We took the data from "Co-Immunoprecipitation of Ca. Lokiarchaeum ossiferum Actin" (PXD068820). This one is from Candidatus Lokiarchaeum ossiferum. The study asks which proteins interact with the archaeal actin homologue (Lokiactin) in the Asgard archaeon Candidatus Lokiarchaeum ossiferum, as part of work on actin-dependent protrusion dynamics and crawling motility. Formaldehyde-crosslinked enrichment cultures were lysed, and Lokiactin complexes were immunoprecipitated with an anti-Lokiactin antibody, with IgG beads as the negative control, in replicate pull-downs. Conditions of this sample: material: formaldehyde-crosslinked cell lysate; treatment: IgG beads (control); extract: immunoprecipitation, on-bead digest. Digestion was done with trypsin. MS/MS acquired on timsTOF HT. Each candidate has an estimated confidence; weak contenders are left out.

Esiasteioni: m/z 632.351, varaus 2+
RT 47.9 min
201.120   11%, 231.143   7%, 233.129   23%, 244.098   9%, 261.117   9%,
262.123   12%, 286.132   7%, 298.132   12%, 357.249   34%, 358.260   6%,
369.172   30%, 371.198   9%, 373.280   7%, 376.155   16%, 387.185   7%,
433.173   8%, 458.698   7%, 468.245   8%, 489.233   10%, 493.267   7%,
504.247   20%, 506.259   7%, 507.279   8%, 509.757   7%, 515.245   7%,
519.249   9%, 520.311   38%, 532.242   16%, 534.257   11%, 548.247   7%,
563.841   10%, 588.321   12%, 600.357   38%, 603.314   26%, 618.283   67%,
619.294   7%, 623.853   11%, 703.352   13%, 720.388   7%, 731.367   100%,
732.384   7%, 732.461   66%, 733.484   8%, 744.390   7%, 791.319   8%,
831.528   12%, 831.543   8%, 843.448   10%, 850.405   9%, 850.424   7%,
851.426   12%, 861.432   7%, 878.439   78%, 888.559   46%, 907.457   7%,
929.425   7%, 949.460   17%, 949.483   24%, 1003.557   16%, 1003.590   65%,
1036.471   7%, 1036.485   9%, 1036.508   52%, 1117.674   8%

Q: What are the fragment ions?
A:
357.25 y3 +PLK
520.31 y4 +Y
732.46 y6 +VI
831.53 y7 +V
888.56 y8 +G
1003.59 y9 +D
376.16 b3 +M[Oxidation]ID
433.17 b4 +G
532.24 b5 +V
744.39 b7 +VI
907.46 b8 +Y
468.25 b5-CH4SO
233.13 a2
504.25 a5
600.36 prec-CH4SO++

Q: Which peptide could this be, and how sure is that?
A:
1) M[Oxidation]IDGVVIYPLK (0.99)
Probably co-isolated: DLSAFLANEER, charge 2, m/z 632.81; its peaks: b4 387.19, b5 534.26, y5 618.28, y6 731.37, y7 878.44, y9 1036.51